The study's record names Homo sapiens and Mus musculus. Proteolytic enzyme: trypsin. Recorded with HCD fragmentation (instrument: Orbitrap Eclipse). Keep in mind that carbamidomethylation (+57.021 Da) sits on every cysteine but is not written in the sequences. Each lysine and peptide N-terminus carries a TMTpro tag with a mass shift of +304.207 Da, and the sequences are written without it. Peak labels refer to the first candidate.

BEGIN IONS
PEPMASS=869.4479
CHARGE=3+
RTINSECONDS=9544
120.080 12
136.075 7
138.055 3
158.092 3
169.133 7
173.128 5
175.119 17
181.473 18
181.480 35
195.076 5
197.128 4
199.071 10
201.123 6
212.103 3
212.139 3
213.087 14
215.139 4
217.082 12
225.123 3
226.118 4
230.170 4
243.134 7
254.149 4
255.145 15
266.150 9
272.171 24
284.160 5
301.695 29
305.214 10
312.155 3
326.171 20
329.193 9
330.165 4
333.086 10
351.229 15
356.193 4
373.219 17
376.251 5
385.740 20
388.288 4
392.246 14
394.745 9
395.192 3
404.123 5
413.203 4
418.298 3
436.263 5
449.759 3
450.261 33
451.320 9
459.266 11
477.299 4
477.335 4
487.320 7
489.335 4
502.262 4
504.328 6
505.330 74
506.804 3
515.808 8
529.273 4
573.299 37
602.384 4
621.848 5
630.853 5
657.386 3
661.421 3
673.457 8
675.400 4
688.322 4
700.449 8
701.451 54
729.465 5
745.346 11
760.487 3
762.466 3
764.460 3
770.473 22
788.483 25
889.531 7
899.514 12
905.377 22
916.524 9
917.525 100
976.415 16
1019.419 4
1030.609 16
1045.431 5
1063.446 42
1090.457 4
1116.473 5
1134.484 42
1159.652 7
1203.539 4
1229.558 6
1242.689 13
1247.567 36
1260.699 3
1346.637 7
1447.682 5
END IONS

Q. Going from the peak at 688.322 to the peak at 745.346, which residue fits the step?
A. The spacing of 57.024 matches glycine (G), whose residue mass is 57.021.

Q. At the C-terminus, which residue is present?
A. Arginine, written R.

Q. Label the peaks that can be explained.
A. {"y1": 175.119, "y2": 272.171, "y3": 373.219, "y4": 502.262, "y5": 573.299, "y6": 688.322, "y7": 745.346, "y8": 905.377, "y9": 976.415, "y10": 1063.446, "y11": 1134.484, "y12": 1247.567, "y13": 1346.637, "y14": 1447.682, "b1": 392.246, "b2": 505.330, "b3": 602.384, "b4": 701.451, "b5": 788.483, "b6": 917.525, "b7": 1030.609, "b8": 1159.652, "b9": 1260.699, "y1-NH3": 158.092, "y2-NH3": 255.145, "y3-NH3": 356.193, "y10-H2O": 1045.431, "y11-H2O": 1116.473, "y12-H2O": 1229.558, "b2-H2O": 487.320, "b5-H2O": 770.473, "b6-H2O": 899.514, "b9-H2O": 1242.689, "a2": 477.335, "a4": 673.457, "a5": 760.487, "a6": 889.531, "int. PV-CO": 169.133, "int. TV-CO": 173.128, "int. PV": 197.128, "int. SE-H2O": 199.071, "int. TV": 201.123, "int. EL-CO": 215.139, "int. SE": 217.082, "int. EL-H2O": 225.123, "int. EL": 243.134, "int. PVS-H2O": 266.150, "int. PVS": 284.160, "int. SEL-H2O": 312.155, "int. SEL": 330.165, "int. CGD": 333.086, "int. ACGD": 404.123, "int. PVSE": 413.203, "intact tag": 305.214}

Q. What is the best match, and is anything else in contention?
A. SLPVSELETVIASACGDAETPR, 99%

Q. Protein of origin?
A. E3 ubiquitin-protein ligase HECW1 (Hecw1, Q8K4P8, Mus musculus), residues 537 to 558.

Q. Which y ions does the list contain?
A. y1, y2, y3, y4, y5, y6, y7, y8, y9, y10, y11, y12, y13 and y14.

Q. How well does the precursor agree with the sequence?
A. The m/z calculates to 869.4483, so the error is -0.4 ppm.

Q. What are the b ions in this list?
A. b1, b2, b3, b4, b5, b6, b7, b8 and b9.